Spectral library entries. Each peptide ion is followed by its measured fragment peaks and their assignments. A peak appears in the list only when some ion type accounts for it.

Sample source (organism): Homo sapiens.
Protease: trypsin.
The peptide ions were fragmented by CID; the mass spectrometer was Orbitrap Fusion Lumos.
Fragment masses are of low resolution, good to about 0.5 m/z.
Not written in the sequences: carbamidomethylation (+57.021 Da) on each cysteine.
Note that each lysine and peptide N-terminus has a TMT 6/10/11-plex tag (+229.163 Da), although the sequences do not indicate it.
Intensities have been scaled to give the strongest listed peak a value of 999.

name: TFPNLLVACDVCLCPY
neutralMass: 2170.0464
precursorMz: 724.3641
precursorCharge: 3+
mz_array: [279.1,439.2,440.2,458.4,478.3,508.0,543.6,552.2,623.5,689.4,712.3,730.7,802.5,803.5,810.7,867.2,915.6,916.6,926.4,947.2,1014.6,1015.6,1085.7,1086.5,1087.4,1157.4,1158.4,1459.7,1460.8]
intensity_array: [787,298,83,414,95,647,504,66,88,148,230,234,209,92,285,599,243,135,89,999,451,263,138,292,135,143,115,123,127]
ion: ["y2","y3","y3 isotope","b6++","b2","b7++","b8++","y4","b9++","b4","y5","b11++","b5","b5 isotope","b12++","b13++","b6","b6 isotope","y7","b14++","b7","b7 isotope","b8","y8","y8 isotope","y9","y9 isotope","b11","b11 isotope"]
Match confidence: 0.99

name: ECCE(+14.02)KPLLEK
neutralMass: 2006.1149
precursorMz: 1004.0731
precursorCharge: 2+
mz_array: [376.3,505.3,600.5,618.3,695.4,751.9,816.5,825.1,828.5,829.5,995.1,1151.6,1179.6,1180.6,1328.9,1361.7,1389.7,1474.8,1488.8,1502.8,1631.8,1632.8,1648.8,1649.7]
intensity_array: [294,198,222,209,161,195,405,747,999,117,232,216,839,193,73,80,244,82,142,434,706,102,229,128]
ion: ["y1","y2","y3-H2O","y3","b7++","b8++","b9++","y9++","y5","y5 isotope","precursor-H2O++","a5","b5","b5 isotope","y7","a7","b7","a8","y8","b8","b9","b9 isotope","y9","y9 isotope"]
Match confidence: 0.90